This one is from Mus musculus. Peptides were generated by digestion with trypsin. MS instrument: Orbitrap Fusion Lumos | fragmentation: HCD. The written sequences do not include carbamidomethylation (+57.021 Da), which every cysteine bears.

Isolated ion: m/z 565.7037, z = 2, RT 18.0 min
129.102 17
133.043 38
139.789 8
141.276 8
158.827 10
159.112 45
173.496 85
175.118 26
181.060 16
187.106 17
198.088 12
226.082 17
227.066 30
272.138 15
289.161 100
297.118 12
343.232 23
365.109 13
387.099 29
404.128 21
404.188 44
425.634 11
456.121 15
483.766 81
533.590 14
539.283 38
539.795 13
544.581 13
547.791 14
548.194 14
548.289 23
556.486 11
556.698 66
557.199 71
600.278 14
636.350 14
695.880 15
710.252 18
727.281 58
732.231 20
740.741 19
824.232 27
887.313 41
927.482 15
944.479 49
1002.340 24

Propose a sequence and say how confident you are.
QDCCYDNR
P(correct): 99%
Alternative assignments: -

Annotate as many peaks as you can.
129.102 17 unassigned
133.043 38 immonium C(cam)
139.789 8 unassigned
141.276 8 unassigned
158.827 10 unassigned
159.112 45 unassigned
173.496 85 unassigned
175.118 26 y1
181.060 16 unassigned
187.106 17 unassigned
198.088 12 unassigned
226.082 17 b2-H2O
227.066 30 b2-NH3
272.138 15 y2-NH3
289.161 100 y2
297.118 12 unassigned
343.232 23 unassigned
365.109 13 unassigned
387.099 29 b3-NH3
404.128 21 unassigned
404.188 44 y3
425.634 11 unassigned
456.121 15 unassigned
483.766 81 unassigned
533.590 14 unassigned
539.283 38 unassigned
539.795 13 unassigned
544.581 13 unassigned
547.791 14 unassigned
548.194 14 unassigned
548.289 23 unassigned
556.486 11 unassigned
556.698 66 precursor-H2O^2
557.199 71 precursor-H2O^2 13C
600.278 14 unassigned
636.350 14 unassigned
695.880 15 unassigned
710.252 18 y5-NH3
727.281 58 y5
732.231 20 unassigned
740.741 19 unassigned
824.232 27 b6-H2O
887.313 41 y6
927.482 15 unassigned
944.479 49 unassigned
1002.340 24 y7

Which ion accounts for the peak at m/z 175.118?
The ion y1 accounts for m/z 175.118: the last residue (R), charge 1+.

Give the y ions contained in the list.
y1, y2, y3, y5, y6 and y7.